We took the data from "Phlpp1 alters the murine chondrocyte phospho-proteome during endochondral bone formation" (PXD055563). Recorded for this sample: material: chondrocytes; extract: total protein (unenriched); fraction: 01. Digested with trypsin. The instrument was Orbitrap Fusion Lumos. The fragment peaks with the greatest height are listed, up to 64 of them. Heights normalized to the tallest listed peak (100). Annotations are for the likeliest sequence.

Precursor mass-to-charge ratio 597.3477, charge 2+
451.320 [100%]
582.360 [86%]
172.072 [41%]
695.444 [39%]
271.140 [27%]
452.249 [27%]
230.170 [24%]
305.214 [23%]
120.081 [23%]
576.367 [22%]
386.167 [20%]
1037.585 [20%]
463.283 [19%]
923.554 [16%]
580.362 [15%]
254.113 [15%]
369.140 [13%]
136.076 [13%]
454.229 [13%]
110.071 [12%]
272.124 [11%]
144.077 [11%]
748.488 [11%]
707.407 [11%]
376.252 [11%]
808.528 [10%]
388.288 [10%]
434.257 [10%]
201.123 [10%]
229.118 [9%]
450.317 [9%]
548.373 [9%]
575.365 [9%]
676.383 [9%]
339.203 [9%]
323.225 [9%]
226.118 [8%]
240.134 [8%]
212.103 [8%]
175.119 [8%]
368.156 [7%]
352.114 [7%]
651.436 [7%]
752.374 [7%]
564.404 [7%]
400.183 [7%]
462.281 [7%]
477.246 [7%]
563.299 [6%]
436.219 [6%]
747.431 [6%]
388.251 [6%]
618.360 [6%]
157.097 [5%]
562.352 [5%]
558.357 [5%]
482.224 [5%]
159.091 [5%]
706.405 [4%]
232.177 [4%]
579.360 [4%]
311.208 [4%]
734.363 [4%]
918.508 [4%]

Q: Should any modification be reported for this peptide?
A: Yes. Modification entry: a TMTpro tag on K8.

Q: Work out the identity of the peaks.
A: 451.320 (y(1) +K[+304.2071]), 582.360 (y(2) +M), 695.444 (y(3) +L), 808.528 (y(4) +L), 923.554 (y(5) +D), 462.281 (y(5) 2+), 172.072 (b(2) +NG), 271.140 (b(3) +V), 386.167 (b(4) +D), 254.113 (b(3)-NH3), 368.156 (b(4)-H2O), 369.140 (b(4)-NH3), 482.224 (b(5)-NH3), 144.077 (a(2)), 157.097 (GV internal), 201.123 (DL-CO internal), 229.118 (DL internal), 272.124 (GVD internal), 305.214 (cleaved tag)

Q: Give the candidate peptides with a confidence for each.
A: NGVDLLMK[+304.2071]
Conf.: secure, 99%

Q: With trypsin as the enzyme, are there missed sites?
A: Missed sites: 0.

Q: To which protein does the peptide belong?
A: Actin-related protein 2/3 complex subunit 5 (Arpc5, Q9CPW4), residues 101 to 108.

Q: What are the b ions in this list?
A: b2, b3 and b4.

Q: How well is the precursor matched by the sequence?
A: The calculated m/z comes out at 597.3478, for an error of -0.2 ppm.